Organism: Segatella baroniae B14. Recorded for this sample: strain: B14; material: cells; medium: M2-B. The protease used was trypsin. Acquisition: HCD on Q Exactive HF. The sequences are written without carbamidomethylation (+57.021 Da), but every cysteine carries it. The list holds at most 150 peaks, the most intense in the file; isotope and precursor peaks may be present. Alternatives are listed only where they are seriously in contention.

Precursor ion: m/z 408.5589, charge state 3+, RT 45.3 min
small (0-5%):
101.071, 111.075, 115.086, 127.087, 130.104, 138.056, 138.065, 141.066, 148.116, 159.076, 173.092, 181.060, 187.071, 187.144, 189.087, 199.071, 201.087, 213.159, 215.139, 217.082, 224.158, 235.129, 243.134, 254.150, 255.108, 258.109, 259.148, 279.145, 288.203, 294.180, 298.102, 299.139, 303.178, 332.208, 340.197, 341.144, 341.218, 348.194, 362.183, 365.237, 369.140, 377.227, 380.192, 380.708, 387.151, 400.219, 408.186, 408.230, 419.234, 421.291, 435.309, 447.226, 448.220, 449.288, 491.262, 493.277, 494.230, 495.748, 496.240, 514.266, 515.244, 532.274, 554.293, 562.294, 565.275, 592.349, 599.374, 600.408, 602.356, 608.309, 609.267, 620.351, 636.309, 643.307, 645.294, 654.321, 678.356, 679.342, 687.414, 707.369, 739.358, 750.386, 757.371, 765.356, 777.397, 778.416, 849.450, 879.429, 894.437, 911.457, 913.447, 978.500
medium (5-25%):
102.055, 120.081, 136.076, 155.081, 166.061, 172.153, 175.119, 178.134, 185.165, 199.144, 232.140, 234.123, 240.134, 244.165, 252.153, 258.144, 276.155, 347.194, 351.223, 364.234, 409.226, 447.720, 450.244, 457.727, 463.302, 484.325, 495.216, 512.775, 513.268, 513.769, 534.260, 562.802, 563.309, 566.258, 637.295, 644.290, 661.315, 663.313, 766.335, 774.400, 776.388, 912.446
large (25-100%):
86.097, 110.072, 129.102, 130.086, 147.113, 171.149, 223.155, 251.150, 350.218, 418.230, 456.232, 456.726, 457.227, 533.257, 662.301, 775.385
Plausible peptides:
1. VVLHLEN(deam)AAEK | 0.98
Calculated monoisotopic mass: 1222.6558 Da | Mass error: -0.7 ppm | Explained intensity: 71% | Bond coverage: 10 of 10 | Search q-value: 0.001 | From protein: Type IV secretion system putative lipoprotein virB7 (PBR_0329, D8DXY0) | Location: 320-330 | Taxon: Segatella baroniae | Measured neutral mass: 1222.655 Da
Annotated peaks: 86.10 = L/I immonium | 102.06 = E immonium | 110.07 = H immonium | 111.08 = H immonium+i | 129.10 = y1-H2O | 130.09 = y1-NH3 | 130.10 = y1-H2O+i | 147.11 = y1 | 148.12 = y1+i | 159.08 = internal N(deam)A-CO | 171.15 = a2 | 172.15 = a2+i | 173.09 = internal AE-CO | 185.17 = internal VL-CO | 187.07 = internal N(deam)A | 199.14 = b2 | 201.09 = internal AE | 213.16 = internal VL | 215.14 = internal LE-CO | 223.16 = internal LH-CO | 224.16 = internal LH-CO+i | 243.13 = internal LE | 251.15 = internal LH | 252.15 = internal LH+i | 258.11 = internal N(deam)AA | 258.14 = y2-H2O | 259.15 = y2-H2O+i | 276.16 = y2 | 347.19 = y3 | 348.19 = y3+i | 350.22 = internal VLH | 351.22 = internal VLH+i | 362.18 = internal HLE-H2O | 364.23 = internal LHL | 365.24 = internal LHL+i | 380.19 = internal HLE | 387.15 = internal EN(deam)AA | 400.22 = y4-H2O | 418.23 = y4 | 419.23 = y4+i | 421.29 = a4 | 447.72 = y8-H2O(2+) | 448.22 = y8-H2O(2+)+i | 449.29 = b4 | 456.73 = y8(2+) | 457.23 = y8(2+)+i | 457.73 = y8(2+)+2i | 463.30 = internal VLHL | 493.28 = internal LHLE | 513.27 = y9(2+) | 513.77 = y9(2+)+i | 514.27 = y9(2+)+2i | 515.24 = y5-H2O | 533.26 = y5 | 534.26 = y5+i | 554.29 = y10-NH3(2+) | 562.80 = y10(2+) | 644.29 = y6-H2O | 645.29 = y6-H2O+i | 662.30 = y6 | 757.37 = y7-H2O | 775.39 = y7 | 776.39 = y7+i | 777.40 = y7+2i | 894.44 = y8-H2O | 912.45 = y8 | 913.45 = y8+i